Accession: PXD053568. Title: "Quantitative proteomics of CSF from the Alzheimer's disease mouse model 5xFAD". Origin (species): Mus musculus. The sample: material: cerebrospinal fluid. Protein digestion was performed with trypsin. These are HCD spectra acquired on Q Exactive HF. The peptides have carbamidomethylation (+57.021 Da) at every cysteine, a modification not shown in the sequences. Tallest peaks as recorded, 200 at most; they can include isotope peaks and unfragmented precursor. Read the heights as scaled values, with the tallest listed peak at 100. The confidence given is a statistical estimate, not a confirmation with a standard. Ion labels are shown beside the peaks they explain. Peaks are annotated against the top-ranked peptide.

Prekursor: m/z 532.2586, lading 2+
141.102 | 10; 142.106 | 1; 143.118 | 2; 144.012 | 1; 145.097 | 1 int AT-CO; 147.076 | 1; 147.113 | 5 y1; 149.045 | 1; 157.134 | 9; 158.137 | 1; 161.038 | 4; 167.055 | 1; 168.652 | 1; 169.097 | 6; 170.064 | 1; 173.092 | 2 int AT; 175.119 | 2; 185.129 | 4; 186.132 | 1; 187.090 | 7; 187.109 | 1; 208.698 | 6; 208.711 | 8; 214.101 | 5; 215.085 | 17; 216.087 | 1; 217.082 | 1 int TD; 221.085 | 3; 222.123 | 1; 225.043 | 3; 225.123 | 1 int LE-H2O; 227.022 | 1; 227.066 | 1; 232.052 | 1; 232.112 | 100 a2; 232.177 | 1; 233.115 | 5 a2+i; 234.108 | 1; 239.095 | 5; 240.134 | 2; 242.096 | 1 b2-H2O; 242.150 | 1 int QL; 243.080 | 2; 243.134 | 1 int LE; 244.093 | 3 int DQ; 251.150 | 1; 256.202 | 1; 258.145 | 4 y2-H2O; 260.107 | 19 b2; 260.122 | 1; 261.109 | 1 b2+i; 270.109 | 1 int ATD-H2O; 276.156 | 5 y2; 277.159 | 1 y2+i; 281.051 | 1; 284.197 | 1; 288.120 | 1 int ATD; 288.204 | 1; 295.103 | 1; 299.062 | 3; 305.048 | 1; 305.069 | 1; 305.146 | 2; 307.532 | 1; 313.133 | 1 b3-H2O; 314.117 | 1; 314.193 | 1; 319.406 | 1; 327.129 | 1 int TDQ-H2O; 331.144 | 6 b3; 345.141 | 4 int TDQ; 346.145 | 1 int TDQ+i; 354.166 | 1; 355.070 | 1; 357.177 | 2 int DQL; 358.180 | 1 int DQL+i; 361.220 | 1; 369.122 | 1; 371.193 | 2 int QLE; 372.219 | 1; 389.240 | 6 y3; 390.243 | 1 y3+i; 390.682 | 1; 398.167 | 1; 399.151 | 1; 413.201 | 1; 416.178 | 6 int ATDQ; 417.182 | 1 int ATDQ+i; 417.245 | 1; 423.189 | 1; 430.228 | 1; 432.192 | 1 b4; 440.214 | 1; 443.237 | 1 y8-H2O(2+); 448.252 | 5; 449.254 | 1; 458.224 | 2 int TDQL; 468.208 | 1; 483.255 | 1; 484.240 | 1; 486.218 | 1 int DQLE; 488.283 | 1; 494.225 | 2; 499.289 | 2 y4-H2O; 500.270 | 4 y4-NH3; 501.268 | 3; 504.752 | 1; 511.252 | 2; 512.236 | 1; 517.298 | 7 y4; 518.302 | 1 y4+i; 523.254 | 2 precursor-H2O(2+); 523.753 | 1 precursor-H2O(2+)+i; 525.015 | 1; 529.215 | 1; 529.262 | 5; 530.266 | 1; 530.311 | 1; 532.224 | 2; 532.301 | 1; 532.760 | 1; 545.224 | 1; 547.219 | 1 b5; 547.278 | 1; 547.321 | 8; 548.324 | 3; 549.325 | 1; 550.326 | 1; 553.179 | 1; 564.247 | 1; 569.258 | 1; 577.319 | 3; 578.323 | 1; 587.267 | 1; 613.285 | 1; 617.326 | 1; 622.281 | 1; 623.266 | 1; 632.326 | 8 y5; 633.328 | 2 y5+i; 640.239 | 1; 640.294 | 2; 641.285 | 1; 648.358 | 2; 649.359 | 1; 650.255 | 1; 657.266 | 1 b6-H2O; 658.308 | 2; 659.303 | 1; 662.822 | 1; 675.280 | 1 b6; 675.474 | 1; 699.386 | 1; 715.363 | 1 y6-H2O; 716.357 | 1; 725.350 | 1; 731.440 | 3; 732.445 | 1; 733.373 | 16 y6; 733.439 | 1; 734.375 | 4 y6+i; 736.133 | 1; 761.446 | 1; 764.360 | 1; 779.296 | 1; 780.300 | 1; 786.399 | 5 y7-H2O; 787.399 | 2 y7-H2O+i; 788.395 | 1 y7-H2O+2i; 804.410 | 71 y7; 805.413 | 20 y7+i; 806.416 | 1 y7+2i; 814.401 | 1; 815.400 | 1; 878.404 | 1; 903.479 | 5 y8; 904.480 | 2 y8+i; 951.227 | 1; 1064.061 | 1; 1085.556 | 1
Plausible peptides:
* CVATDQLEK [firm, 99%]
PTMs: only the fixed ones | Precursor mass error: +1.0 ppm | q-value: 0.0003